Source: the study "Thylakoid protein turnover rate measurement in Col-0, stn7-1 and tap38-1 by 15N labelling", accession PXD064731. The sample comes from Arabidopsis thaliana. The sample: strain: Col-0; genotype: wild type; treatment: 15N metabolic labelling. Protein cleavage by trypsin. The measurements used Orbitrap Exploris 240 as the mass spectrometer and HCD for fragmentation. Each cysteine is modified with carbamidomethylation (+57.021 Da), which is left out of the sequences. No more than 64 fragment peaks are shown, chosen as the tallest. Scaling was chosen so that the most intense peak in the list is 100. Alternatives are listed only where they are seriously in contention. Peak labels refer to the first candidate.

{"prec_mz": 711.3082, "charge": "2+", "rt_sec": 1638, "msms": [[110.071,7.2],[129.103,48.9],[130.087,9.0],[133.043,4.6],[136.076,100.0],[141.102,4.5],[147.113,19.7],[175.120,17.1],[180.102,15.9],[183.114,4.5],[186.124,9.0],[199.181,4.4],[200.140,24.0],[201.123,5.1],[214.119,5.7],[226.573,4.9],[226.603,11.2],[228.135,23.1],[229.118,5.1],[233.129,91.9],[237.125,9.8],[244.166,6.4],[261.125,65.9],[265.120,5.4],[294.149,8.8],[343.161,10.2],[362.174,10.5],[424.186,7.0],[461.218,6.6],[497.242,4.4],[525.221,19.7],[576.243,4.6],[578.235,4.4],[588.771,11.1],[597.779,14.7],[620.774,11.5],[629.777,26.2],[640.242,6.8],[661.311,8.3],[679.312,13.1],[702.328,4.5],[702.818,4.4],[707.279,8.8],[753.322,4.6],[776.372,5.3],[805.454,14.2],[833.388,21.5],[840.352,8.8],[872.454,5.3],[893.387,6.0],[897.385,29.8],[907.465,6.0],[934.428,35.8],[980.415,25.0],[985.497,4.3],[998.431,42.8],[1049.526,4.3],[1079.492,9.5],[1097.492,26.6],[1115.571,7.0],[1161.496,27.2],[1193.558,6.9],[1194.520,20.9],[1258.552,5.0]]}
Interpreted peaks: y1-H2O 129.103, y1-NH3 130.087, imm C(cam) 133.043, imm Y 136.076, y1 147.113, int SL-H2O 183.114, int SL 201.123, int LD 229.118, a2 233.129, int YT-CO 237.125, b2 261.125, int YT 265.120, y2 294.149, int PYT 362.174, b3 424.186, y4-CH4SO 461.218, y4 525.221, y5-CH4SO 576.243, y11-CH4SO++ 597.779, y11-H2O++ 620.774, y11++ 629.777, y5 640.242, parent-CH4SO++ 679.312, y6 753.322, y8-CH4SO 833.388, y7 840.352, b8 897.385, y9-CH4SO 934.428, y9-H2O 980.415, y9 998.431, y10-CH4SO 1097.492, y10 1161.496, y11 1258.552
Peptide: YPYTGSLDCAM(+15.99)K, probability 99%
Chemical formula: C61H92N14O21S2 | Monoisotopic mass: 1420.6003 Da | Mass error: +1.1 ppm | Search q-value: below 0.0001 | Residues whose order the peaks leave open: T4-G5, C9-A10